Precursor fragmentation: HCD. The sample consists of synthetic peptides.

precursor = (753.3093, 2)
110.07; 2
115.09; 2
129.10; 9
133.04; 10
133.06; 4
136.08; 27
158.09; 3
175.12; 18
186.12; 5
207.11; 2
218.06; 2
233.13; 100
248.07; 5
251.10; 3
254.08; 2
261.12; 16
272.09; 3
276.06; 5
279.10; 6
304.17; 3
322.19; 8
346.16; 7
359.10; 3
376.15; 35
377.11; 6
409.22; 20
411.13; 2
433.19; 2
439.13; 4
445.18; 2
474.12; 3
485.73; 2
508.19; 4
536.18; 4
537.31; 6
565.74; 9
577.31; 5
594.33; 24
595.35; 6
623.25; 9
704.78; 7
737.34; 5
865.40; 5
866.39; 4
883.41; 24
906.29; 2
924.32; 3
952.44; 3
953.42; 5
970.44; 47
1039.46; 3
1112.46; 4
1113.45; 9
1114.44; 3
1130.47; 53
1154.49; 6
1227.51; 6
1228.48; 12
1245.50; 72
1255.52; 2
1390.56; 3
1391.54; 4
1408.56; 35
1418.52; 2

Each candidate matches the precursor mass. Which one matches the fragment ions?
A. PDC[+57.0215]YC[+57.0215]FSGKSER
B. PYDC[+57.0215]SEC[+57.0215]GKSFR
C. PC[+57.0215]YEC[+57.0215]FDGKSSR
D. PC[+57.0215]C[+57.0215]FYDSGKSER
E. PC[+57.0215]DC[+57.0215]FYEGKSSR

Choose B, PYDC[+57.0215]SEC[+57.0215]GKSFR.

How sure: near certain
Fragment assignments: 175.12 (y1); 322.19 (y2); 409.22 (y3); 537.31 (y4); 594.33 (y5); 883.41 (y7); 970.44 (y8); 485.73 (y8++); 1130.47 (y9); 565.74 (y9++); 1245.50 (y10); 623.25 (y10++); 1408.56 (y11); 704.78 (y11++); 261.12 (b2); 376.15 (b3); 536.18 (b4); 158.09 (y1-NH3); 577.31 (y5-NH3); 737.34 (y6-NH3); 865.40 (y7-H2O); 866.39 (y7-NH3); 953.42 (y8-NH3); 1112.46 (y9-H2O); 1113.45 (y9-NH3); 1390.56 (y11-H2O); 1391.54 (y11-NH3); 233.13 (a2); 508.19 (a4); 186.12 (GK internal); 218.06 (C[+57.0215]G internal); 248.07 (C[+57.0215]S internal); 251.10 (YD-CO internal); 276.06 (DC[+57.0215] internal); 279.10 (YD internal); 346.16 (C[+57.0215]GK internal); 439.13 (YDC[+57.0215] internal); 133.04 (imm(C(cam))); 136.08 (imm(Y))